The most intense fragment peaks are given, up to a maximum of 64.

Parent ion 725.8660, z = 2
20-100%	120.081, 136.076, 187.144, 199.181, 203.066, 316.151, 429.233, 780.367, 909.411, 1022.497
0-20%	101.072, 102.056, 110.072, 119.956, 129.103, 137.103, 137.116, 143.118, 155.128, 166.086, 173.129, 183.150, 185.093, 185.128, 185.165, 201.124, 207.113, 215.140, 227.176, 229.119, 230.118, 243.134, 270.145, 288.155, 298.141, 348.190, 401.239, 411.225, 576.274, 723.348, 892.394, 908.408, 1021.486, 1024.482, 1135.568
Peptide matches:
1) SDLLLEGFNNYR[Label:13C(6)15N(4)]	confident, 99%
Calculated monoisotopic mass: 1449.7128 Da | Matched intensity: 81% | Protein match: Myosin-10 (MYH10, P35580) | Neutral mass: 1449.717 Da | Order not fixed by the main ion series: S1-D2
Identified fragments:
- imm. E, 102.056
- imm. F, 120.081
- imm. Y, 136.076
- y1, 185.128
- int. LL-CO, 199.181
- int. DL-CO, 201.124
- b2, 203.066
- int. LE-CO, 215.140
- int. LL, 227.176
- int. DL, 229.119
- int. LE, 243.134
- a3, 288.155
- b3-H2O, 298.141
- b3, 316.151
- y2, 348.190
- a4, 401.239
- b4-H2O, 411.225
- b4, 429.233
- y4, 576.274
- y5, 723.348
- y6, 780.367
- y7-NH3, 892.394
- y7, 909.411
- y8, 1022.497
- y9, 1135.568

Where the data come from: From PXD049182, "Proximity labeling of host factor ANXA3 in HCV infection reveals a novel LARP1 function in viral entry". The sample: organism: Homo sapiens; hepatitis C virus; strain: Huh7.5; material: cell lysate streptavidin pull-down; extract: biotinylated proteins, streptavidin enrichment, in-gel trypsin digest. Proteolytic enzyme: trypsin. Fragment spectra were generated by HCD and measured on Q Exactive.